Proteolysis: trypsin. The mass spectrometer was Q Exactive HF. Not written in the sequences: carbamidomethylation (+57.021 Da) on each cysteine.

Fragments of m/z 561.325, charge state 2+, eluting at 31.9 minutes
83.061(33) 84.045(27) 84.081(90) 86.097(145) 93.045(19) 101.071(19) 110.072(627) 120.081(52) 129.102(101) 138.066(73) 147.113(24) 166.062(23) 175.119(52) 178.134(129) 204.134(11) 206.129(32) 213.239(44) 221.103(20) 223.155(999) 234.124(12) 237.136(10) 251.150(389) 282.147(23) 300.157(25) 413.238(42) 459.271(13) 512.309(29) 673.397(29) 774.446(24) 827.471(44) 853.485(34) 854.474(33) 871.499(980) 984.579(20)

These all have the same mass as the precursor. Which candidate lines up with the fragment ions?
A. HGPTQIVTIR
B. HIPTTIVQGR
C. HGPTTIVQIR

Answer: B, HIPTTIVQGR. b and y ion matches: 2 for A, 7 for B and 2 for C.

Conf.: 99%
What each peak is: 84.045 (imm. Q-NH3) | 86.097 (imm. L/I) | 101.071 (imm. Q) | 110.072 (imm. H) | 175.119 (y1) | 223.155 (a2) | 251.150 (b2) | 282.147 (internal PTT-H2O) | 300.157 (internal PTT) | 413.238 (internal IPTT) | 459.271 (y4) | 512.309 (internal PTTIV) | 673.397 (y6) | 774.446 (y7) | 853.485 (y8-H2O) | 854.474 (y8-NH3) | 871.499 (y8) | 984.579 (y9)